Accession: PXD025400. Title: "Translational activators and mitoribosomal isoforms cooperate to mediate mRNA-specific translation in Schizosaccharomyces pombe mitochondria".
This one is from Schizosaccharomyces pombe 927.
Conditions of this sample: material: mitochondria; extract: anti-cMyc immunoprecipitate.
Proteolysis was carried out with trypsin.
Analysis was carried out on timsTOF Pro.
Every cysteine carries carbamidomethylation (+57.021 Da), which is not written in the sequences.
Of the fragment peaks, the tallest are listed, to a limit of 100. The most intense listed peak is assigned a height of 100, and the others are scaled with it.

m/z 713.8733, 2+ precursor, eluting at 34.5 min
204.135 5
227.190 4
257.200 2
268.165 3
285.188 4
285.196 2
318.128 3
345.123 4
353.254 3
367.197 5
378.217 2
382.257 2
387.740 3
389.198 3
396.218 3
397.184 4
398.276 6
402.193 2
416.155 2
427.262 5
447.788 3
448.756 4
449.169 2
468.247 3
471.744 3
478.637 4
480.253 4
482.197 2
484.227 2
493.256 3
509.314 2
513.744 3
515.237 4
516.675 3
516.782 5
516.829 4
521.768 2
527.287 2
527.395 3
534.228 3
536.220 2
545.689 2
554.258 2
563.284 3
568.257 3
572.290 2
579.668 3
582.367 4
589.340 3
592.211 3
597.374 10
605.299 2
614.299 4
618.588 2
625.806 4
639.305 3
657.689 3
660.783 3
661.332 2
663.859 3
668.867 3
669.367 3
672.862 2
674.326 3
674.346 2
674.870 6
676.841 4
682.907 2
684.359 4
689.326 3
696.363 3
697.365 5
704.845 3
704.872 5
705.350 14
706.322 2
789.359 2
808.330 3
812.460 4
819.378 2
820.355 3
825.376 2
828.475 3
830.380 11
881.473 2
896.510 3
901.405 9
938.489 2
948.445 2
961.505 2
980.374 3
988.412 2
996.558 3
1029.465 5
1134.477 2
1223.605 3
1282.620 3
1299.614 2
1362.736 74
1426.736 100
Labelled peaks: 204.135 y2 | 257.200 a3 | 268.165 b3-NH3 | 285.188 b3 | 367.197 y3 | 398.276 b4 | 468.247 y4 | 471.744 b9-NH3++ | 480.253 b9++ | 509.314 b5-NH3 | 515.237 y9++ | 521.768 b10-H2O++ | 597.374 b6 | 704.872 p-H2O++ | 705.350 p-NH3++ | 812.460 b8 | 830.380 y7 | 901.405 y8 | 1029.465 y9 | 1223.605 b11 | 1426.736 p
Likeliest peptide: KGVLQATNM[+15.9949]TYGK
Match confidence: 99%
Modifications: oxidation on M9
Elemental formula: C61H103N17O20S
Error: +2.4 ppm
Taxon: Schizosaccharomyces pombe
Precursor neutral mass: 1425.732 Da
Order not shown by the fragments: K1-V3, T7-N8, G12-K13